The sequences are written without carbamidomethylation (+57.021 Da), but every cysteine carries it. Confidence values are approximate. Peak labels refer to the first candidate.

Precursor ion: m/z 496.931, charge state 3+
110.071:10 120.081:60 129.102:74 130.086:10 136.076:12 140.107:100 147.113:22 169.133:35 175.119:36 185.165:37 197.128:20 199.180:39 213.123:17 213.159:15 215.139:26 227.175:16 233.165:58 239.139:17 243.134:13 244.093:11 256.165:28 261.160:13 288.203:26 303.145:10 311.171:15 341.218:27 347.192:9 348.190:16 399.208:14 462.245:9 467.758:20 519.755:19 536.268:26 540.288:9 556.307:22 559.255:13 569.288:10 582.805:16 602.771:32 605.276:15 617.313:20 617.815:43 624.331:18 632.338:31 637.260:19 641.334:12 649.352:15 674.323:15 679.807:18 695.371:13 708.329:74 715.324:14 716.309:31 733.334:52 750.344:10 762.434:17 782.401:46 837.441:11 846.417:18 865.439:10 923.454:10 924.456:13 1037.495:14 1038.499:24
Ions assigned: 175.12 is y1 +R; 708.33 is y6; 923.45 is y8 +SK; 1037.50 is y9 +N; 617.31 is y11++ +PV; 256.17 is b2 +AK(prop); 239.14 is b2-NH3; 136.08 is Imm-Y
Peptide matches:
#1 AK(prop)PVNSKPDSAYR: low
Precursor neutral mass: 1487.771 Da

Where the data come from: Species in the dataset: Escherichia coli and Homo sapiens. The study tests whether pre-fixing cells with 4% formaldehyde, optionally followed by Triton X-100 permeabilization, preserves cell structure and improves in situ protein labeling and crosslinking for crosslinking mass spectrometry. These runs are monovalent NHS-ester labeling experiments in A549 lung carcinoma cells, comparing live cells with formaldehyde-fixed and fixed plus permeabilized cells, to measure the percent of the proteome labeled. Live, formaldehyde-fixed or fixed+permeabilized A549 cells labeled with 1 mM NHS ester for 30 min, Tris-quenched, formaldehyde reversed by boiling, SP3 cleanup, trypsin digest, C18 ZipTip; nanoLC C18 50 cm, Orbitrap Eclipse DDA stepped HCD. Experimental condition: strain: A549; material: cells; treatment: 4% formaldehyde fixation; dose: 1 mM labeling reagent; time: 30 min labeling; medium: Ham's F-12K with 10% FBS. Digestion was done with trypsin. Run on Orbitrap Eclipse, fragmented with HCD.